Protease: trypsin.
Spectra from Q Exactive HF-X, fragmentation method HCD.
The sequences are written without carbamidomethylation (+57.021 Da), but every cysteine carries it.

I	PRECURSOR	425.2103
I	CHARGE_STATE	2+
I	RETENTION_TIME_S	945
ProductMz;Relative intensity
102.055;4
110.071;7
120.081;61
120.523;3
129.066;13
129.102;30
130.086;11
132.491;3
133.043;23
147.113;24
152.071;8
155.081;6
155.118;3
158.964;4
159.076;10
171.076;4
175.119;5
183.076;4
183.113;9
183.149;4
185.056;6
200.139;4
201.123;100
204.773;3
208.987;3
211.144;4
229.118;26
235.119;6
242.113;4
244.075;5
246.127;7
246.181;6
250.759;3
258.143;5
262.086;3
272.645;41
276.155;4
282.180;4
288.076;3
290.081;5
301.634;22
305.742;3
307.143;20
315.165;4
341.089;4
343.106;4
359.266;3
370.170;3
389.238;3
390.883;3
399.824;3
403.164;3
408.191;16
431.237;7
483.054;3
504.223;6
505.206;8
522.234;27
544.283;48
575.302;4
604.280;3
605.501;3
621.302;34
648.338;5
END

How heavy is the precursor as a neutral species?
Evaluating 2 × (m/z − 1.00728) gives 848.406 Da.

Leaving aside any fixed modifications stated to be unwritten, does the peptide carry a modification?
None to report.

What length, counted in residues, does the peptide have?
Its length is 7 residues.

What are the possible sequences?
DLVNTCK (prob. 99%)

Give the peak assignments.
129.102 y1-H2O; 130.086 y1-NH3; 133.043 immonium C(cam); 147.113 y1; 201.123 a2; 229.118 b2; 307.143 y2; 315.165 VNT internal; 408.191 y3; 504.223 y4-H2O; 505.206 y4-NH3; 522.234 y4; 604.280 y5-NH3; 621.302 y5

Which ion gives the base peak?
The peak at m/z 201.123 belongs to a2, i.e. the first 2 residues (DL), charge 1+, minus CO.